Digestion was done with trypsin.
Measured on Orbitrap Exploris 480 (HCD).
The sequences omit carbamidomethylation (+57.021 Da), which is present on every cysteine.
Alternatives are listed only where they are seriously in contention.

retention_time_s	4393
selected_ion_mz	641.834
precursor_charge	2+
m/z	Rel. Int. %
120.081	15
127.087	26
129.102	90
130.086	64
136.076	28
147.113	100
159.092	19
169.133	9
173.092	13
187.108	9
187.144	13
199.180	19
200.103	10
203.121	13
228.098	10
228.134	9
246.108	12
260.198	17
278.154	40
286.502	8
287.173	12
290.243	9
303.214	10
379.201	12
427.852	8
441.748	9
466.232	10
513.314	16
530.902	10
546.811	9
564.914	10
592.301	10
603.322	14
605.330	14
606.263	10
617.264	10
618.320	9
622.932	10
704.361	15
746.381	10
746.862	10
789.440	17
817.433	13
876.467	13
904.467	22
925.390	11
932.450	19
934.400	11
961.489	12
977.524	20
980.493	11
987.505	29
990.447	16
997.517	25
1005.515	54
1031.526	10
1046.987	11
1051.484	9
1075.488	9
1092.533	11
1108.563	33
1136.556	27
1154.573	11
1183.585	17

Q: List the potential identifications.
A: VWDRFLSTMK
Probability: 0.99

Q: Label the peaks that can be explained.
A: 120.081 is imm. F, 129.102 is y1-H2O, 130.086 is y1-NH3, 147.113 is y1, 159.092 is imm. W, 278.154 is y2, 379.201 is y3, 441.748 is y7++, 466.232 is y4, 592.301 is y9++, 789.440 is a6, 817.433 is b6, 876.467 is a7, 904.467 is b7, 977.524 is a8, 980.493 is y8-NH3, 987.505 is b8-H2O, 997.517 is y8, 1005.515 is b8, 1108.563 is a9, 1136.556 is b9, 1183.585 is y9

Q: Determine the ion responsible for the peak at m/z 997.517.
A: m/z 997.517 is labelled y8, which refers to the last 8 residues (DRFLSTMK), charge 1+.

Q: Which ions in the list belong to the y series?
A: y1, y2, y3, y4, y7, y8 and y9.

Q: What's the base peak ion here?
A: m/z 147.113 is y1: the last residue (K), charge 1+.